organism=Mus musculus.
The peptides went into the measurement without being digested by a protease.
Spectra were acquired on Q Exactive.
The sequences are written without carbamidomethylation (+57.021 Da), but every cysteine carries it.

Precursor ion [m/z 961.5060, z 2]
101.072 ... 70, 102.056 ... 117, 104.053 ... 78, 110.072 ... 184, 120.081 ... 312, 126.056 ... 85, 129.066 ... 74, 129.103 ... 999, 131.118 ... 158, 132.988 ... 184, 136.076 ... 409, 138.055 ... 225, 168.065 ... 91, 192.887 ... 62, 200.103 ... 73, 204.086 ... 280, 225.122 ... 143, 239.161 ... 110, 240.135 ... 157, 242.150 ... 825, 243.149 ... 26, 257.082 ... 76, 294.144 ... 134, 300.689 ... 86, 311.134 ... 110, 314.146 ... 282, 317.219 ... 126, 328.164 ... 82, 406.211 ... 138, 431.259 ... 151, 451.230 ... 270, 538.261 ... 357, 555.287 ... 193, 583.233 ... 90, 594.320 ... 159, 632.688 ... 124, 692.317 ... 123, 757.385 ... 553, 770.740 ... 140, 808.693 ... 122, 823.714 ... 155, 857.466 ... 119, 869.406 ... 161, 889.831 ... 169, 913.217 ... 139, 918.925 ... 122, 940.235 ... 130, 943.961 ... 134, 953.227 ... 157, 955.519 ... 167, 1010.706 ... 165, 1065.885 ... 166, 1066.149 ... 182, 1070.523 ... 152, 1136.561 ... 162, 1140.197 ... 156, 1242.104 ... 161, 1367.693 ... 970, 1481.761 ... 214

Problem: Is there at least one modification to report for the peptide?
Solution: No, none.

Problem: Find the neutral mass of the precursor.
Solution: 1920.997 Da. Working: subtract the proton mass 1.00728 from the m/z, then multiply by 2.

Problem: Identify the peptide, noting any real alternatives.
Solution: IQAQNPSIDVVYYNKGL (0.99)

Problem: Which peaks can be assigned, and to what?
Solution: 101.072 Imm-Q, 136.076 Imm-Y, 225.122 b2-NH3, 242.150 b2, 314.146 int(AQN), 317.219 y3, 431.259 y4, 538.261 b5-NH3, 555.287 b5, 594.320 y5, 757.385 y6, 955.519 y8, 1481.761 y13

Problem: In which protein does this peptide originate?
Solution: Sideroflexin-3 (Sfxn3, Q91V61), residues 305 to 321.

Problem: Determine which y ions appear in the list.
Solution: y3, y4, y5, y6, y8 and y13.